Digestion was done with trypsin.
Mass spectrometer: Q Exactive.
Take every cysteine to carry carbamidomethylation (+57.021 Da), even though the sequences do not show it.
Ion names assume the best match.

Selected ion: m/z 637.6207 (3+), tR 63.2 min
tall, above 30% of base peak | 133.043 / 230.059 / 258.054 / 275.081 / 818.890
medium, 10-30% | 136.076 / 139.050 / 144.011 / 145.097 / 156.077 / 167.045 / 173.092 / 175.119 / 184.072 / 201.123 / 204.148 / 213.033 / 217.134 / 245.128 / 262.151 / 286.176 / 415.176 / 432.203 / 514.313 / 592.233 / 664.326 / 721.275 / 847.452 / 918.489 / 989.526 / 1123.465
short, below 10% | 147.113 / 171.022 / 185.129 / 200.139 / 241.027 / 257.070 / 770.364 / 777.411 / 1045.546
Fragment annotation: 175.119 y1; 432.203 y3; 592.233 y4; 721.275 y5; 1123.465 y9; 770.364 y12(2+); 818.890 y13(2+); 275.081 b2; 415.176 y3-NH3; 257.070 b2-H2O; 258.054 b2-NH3; 133.043 a1; 514.313 internal-PFLR
Best hit: CNPFLRPGTFECPCR 99%
Modified residues: only the fixed ones; Elemental formula: C81H123N25O23S3; Mass error: +0.9 ppm; Intensity explained: 38%; Backbone bonds with an ion: 7 of 14; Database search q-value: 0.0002; Neutral mass: 1909.840 Da
Apparently also in the isolation window: TALAATEELSIR/2 at m/z 637.85, with 173.092 b2; 286.176 b3; 847.452 y7; 918.489 y8; 989.526 y9